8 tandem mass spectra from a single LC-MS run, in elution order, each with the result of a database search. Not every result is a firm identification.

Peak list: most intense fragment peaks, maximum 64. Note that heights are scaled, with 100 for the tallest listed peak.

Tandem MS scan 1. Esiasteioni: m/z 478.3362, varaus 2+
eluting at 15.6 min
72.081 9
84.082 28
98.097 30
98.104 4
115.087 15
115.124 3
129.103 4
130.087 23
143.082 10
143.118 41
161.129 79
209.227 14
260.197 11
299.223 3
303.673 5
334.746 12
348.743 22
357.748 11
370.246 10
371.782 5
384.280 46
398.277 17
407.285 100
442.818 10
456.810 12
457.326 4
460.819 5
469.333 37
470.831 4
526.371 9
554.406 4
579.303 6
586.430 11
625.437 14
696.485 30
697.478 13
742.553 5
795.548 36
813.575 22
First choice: no peptide assigned

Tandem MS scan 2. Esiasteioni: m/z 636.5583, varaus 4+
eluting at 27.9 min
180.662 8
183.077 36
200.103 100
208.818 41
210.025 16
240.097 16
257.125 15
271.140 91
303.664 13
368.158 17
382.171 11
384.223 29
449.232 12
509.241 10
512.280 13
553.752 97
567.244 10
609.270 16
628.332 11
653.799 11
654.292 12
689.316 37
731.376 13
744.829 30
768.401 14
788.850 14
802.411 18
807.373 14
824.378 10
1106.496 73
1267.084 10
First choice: no confident match

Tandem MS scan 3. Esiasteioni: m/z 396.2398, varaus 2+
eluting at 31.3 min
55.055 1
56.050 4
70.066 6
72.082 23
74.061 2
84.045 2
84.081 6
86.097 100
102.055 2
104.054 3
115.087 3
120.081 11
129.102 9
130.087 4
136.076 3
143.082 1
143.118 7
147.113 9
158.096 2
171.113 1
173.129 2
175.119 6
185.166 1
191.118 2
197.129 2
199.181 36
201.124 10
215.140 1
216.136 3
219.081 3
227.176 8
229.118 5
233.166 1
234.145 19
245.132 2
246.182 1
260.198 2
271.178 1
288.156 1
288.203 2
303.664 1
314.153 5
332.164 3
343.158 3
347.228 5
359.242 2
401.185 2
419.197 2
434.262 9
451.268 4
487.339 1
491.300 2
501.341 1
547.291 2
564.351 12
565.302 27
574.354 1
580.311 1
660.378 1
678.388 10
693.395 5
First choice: LLMSISK
Confidence: 98%
Modifications: none
Identified fragments: 147.113 is y1; 234.145 is y2; 347.228 is y3; 434.262 is y4; 565.302 is y5; 678.388 is y6; 227.176 is b2; 129.102 is y1-H2O; 130.087 is y1-NH3; 216.136 is y2-H2O; 547.291 is y5-H2O; 660.378 is y6-H2O; 199.181 is a2; 173.129 is int(SI-CO); 201.124 is int(SI); 219.081 is int(MS); 245.132 is int(LM); 288.156 is int(SIS); 314.153 is int(LMS-H2O); 332.164 is int(LMS); 419.197 is int(MSIS); 84.081 is immonium K-NH3; 86.097 is immonium L/I; 104.054 is immonium M

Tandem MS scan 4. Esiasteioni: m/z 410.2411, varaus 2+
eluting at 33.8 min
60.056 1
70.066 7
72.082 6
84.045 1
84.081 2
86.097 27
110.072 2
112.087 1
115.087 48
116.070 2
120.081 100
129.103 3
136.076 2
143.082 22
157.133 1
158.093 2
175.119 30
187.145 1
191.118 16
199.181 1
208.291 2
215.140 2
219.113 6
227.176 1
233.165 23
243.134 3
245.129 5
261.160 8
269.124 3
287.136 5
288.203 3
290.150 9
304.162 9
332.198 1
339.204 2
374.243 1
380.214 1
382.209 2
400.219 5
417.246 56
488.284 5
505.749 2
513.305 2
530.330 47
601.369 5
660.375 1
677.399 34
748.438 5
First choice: AAFLLER
Confidence: 95%
Modifications: none
Identified fragments: 175.119 is y1; 304.162 is y2; 417.246 is y3; 530.330 is y4; 677.399 is y5; 339.204 is y5++; 748.438 is y6; 143.082 is b2; 290.150 is b3; 158.093 is y1-NH3; 287.136 is y2-NH3; 400.219 is y3-NH3; 513.305 is y4-NH3; 660.375 is y5-NH3; 115.087 is a2; 191.118 is int(AF-CO); 199.181 is int(LL-CO); 215.140 is int(LE-CO); 219.113 is int(AF); 227.176 is int(LL); 233.165 is int(FL-CO); 243.134 is int(LE); 261.160 is int(FL); 332.198 is int(AFL); 374.243 is int(FLL); 84.045 is immonium E-H2O; 86.097 is immonium L/I; 112.087 is immonium R-NH3; 120.081 is immonium F

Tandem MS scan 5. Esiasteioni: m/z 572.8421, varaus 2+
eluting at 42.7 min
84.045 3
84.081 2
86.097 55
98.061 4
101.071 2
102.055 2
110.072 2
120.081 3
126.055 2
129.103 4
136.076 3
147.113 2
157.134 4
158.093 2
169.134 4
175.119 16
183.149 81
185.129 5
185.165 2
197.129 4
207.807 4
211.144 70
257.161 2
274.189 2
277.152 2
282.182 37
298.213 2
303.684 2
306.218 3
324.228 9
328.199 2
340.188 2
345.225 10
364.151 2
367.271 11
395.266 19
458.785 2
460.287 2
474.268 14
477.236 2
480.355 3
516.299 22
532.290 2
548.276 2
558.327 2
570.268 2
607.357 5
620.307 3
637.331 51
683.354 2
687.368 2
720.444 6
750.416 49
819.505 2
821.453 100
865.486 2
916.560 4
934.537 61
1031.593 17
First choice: unidentified

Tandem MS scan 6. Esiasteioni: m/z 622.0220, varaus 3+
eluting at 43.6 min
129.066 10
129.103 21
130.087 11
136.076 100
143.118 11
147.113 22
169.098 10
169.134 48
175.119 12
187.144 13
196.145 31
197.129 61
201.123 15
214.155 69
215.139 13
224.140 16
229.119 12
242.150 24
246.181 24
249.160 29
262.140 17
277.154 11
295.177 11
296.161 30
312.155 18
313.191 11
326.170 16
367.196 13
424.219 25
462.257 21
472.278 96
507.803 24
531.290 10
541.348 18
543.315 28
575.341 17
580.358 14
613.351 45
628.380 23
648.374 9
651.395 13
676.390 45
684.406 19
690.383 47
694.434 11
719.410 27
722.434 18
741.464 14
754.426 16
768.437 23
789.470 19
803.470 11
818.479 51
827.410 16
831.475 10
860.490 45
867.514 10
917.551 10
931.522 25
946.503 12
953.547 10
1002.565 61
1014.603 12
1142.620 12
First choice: unassigned
Seems to contain ions of: QIAAGIFAPLDK (2+), giving 147.113 is y1; 242.150 is b2; 262.140 is y2; 472.278 is y4; 543.315 is y5; 690.383 is y6; 803.470 is y7; 860.490 is y8; 931.522 is y9; 1002.565 is y10

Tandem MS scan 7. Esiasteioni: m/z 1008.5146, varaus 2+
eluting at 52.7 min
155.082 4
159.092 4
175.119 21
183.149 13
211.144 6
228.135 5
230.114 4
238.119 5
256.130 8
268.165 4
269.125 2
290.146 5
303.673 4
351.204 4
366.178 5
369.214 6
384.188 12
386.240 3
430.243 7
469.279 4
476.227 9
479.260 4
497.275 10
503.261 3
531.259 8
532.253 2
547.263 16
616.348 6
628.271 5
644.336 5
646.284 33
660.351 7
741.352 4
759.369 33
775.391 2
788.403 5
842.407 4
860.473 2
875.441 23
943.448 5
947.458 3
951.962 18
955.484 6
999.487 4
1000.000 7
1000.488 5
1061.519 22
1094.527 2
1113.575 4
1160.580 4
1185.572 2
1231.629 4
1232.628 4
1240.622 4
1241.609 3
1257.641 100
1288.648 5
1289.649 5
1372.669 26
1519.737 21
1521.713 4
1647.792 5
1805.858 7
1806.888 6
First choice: none found

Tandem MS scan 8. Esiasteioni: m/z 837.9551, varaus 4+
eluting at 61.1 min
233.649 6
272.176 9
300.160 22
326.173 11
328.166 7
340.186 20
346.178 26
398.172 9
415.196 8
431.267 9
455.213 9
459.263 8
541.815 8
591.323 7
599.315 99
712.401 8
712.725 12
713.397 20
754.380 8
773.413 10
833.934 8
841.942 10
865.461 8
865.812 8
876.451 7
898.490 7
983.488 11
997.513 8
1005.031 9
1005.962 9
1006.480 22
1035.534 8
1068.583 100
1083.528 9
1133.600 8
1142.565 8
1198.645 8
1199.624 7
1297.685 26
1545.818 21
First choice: not identified

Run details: Origin (species): Burkholderia sp. H5.7(2011). Two Burkholderia strains isolated from uranium-contaminated soil were grown in microcosms with or without uranyl nitrate to study how they cope with uranium stress. Cell proteomes from treated and untreated cultures at day 1, the time of maximum uranium depletion, were compared by label-free shotgun proteomics alongside genome sequencing. Cell pellets lysed in SDS buffer with freeze-thaw and bead beating; SDS-PAGE lanes cut into four sections, in-gel trypsin digestion; nanoLC C18 60 min gradient, Q Exactive HF data-dependent MS/MS; three technical replicates. Recorded for this sample: strain: SRS-46; genome: SAMN08567954; material: cells; treatment: untreated (no uranium); dose: 0 µM uranium; time: 1 day; medium: 4 M medium with 0.04% yeast extract. Digestion enzyme: trypsin.